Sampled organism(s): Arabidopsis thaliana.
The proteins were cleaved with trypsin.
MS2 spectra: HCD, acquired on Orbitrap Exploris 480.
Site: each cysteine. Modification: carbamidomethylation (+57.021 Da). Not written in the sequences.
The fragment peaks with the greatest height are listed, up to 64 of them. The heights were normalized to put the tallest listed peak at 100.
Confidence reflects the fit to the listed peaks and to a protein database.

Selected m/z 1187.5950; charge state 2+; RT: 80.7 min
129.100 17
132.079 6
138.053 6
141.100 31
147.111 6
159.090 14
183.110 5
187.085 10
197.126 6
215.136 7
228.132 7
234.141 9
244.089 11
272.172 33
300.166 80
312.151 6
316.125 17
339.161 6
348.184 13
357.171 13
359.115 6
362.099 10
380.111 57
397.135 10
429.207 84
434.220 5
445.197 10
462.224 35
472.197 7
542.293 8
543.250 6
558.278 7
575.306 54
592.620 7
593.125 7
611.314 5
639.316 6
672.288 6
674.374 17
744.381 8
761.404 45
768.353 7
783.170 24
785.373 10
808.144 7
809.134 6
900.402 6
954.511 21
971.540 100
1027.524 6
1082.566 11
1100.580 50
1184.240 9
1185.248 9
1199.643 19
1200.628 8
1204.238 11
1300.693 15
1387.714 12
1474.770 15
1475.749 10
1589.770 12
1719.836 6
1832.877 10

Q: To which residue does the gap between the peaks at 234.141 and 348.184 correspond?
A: Gap 114.043: asparagine (N), residue mass 114.043.

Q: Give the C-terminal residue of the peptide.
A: K (lysine).

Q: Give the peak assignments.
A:
129.100	y(1)-H2O
147.111	y(1)
159.090	W immonium
228.132	int IN
234.141	y(2)
244.089	int NE
272.172	a(2)
300.166	b(2)
316.125	int WE
339.161	int EIN-H2O
348.184	y(3)
357.171	int EIN
359.115	int NED
429.207	b(3)
445.197	y(4)-NH3
462.224	y(4)
472.197	int INED
542.293	b(4)
543.250	int WEIN
558.278	y(5)-NH3
575.306	y(5)
674.374	y(6)
744.381	y(7)-NH3
761.404	y(7)
768.353	b(6)-NH3
785.373	b(6)
900.402	b(7)
954.511	y(9)-NH3
971.540	y(9)
1082.566	y(10)-H2O
1100.580	y(10)
1199.643	y(11)
1300.693	y(12)
1387.714	y(13)
1474.770	y(14)
1589.770	y(15)
1832.877	y(17)

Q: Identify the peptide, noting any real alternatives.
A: LWEINEDSSTVEPISVLNNSK (near certain, 99%)

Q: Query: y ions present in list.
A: y1, y2, y3, y4, y5, y6, y7, y9, y10, y11, y12, y13, y14, y15 and y17.